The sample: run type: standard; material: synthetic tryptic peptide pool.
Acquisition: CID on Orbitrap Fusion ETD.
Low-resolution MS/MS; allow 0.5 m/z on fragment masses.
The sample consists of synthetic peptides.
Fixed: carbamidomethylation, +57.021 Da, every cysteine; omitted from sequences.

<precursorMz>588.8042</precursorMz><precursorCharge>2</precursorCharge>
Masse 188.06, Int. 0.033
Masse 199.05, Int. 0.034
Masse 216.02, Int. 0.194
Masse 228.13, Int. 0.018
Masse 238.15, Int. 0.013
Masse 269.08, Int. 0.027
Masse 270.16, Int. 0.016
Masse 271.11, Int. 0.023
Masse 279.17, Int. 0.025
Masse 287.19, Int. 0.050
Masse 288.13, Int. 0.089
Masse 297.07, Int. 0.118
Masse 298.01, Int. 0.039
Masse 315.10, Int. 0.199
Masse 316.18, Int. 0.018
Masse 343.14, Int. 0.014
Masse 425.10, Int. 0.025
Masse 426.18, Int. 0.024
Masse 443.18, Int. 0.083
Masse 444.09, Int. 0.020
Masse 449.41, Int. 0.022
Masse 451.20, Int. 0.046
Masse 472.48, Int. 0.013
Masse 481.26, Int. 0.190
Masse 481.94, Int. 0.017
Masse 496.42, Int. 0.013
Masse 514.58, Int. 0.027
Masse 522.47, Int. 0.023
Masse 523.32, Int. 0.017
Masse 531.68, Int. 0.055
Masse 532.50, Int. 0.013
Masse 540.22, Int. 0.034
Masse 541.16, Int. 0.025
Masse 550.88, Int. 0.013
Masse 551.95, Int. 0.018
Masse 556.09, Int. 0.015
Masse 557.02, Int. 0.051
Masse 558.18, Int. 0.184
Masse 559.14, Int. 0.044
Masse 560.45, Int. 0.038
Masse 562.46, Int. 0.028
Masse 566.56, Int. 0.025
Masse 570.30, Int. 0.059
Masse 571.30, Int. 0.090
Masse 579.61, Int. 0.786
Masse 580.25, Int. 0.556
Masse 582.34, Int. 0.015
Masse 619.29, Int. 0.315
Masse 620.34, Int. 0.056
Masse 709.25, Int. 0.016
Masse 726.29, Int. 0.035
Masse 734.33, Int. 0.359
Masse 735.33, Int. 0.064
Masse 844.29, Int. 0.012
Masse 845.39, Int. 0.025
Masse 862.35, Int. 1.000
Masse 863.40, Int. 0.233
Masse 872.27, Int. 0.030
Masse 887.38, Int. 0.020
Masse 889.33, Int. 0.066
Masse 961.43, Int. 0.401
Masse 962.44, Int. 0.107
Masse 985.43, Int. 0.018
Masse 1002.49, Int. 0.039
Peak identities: 288.13 (y2 +LR); 451.20 (y3 +Y); 619.29 (y5 +PA); 734.33 (y6 +D); 862.35 (y7 +Q); 961.43 (y8 +V); 481.26 (y8(2+)); 531.68 (y9(2+) +T); 216.02 (b2 +NT); 315.10 (b3 +V); 443.18 (b4 +Q); 558.18 (b5 +D); 726.29 (b7 +PA); 889.33 (b8 +Y); 1002.49 (b9 +L); 271.11 (y2-NH3); 845.39 (y7-NH3); 199.05 (b2-NH3); 297.07 (b3-H2O); 425.10 (b4-H2O); 540.22 (b5-H2O); 872.27 (b8-NH3); 188.06 (a2); 287.19 (a3); 579.61 (parent-H2O(2+)); 444.09 (b4 iso1); 559.14 (b5 iso1); 620.34 (y5 iso1); 735.33 (y6 iso1); 863.40 (y7 iso1); 962.44 (y8 iso1)
Peptide: NTVQDPAYLR
Est. probability: 0.99
Mods: none
Elemental formula: C51H81N15O17
Monoisotopic mass: 1175.5935 Da
Mass error: +0.3 ppm
Matched intensity: 79%
Cleavages seen: 8 of 9
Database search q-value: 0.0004